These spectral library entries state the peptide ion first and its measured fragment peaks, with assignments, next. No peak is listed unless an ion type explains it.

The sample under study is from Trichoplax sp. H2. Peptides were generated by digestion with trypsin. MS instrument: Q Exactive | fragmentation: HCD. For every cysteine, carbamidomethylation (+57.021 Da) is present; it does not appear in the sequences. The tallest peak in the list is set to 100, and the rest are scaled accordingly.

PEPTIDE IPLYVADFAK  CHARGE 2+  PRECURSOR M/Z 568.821
84.0813 20 immonium K-NH3
86.0969 100 immonium L/I
120.0809 22 immonium F
129.1021 24 y1-H2O+
130.0861 9 y1-NH3+
136.0756 39 immonium Y
147.1127 18 y1+
183.1487 32 a2+
201.1228 9 y2-NH3+
211.1441 25 b2+
218.1495 2 y2+
365.2186 4 y3+
512.2747 10 y9++
551.2828 5 y5+
650.3463 9 y6+
813.4186 21 y7+
926.4890 11 y8+
ID confidence: secure, 99%

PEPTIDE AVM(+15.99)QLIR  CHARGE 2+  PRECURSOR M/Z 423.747
72.0813 100 immonium V
84.0446 13 immonium Q-NH3
86.0968 42 immonium L/I
101.0711 9 immonium Q
143.1177 44 a2+
171.1126 17 b2+
175.1183 11 y1+
276.0986 2 M(+15.99)Q internal
288.2014 5 y2+
338.6934 2 y5++
391.7442 2 precursor-CH4SO++
401.2835 6 y3+
529.3463 7 y4+
612.3785 3 y5-CH4SO+
676.3752 2 y5+
ID confidence: secure, 98%